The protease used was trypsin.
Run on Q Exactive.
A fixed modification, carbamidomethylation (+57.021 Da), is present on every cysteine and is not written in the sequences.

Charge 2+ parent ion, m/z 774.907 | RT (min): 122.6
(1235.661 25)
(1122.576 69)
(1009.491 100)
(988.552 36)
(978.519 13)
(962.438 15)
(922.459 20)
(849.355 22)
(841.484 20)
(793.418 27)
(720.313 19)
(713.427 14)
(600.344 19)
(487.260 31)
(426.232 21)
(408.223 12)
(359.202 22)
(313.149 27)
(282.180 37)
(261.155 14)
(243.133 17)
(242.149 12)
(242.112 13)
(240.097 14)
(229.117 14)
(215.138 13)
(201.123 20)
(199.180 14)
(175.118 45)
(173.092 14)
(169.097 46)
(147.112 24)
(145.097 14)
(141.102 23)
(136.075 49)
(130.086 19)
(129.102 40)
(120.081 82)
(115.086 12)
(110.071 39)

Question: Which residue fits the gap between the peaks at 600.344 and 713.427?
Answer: The difference is 113.083, which corresponds to leucine or isoleucine (L/I), residue mass 113.084.

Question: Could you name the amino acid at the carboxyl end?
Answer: R, that is, arginine.

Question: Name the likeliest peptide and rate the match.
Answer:
#1 TASSDVFQLLGAPSR (near certain)

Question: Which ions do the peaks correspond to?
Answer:
120.08,immonium F
145.10,a_2
173.09,b_2
175.12,y_1
242.11,b_3-H2O
242.15,internal LGA
359.20,y_3
487.26,y_5
600.34,y_6
713.43,y_7
841.48,y_8
988.55,y_9
Likely interfering peptide: GSPALLSEYENVLR, 2+, precursor 774.41. Ions: b_4 313.15, b_5 426.23, y_6 793.42, y_7 922.46, y_8 1009.49, y_9 1122.58, y_10 1235.66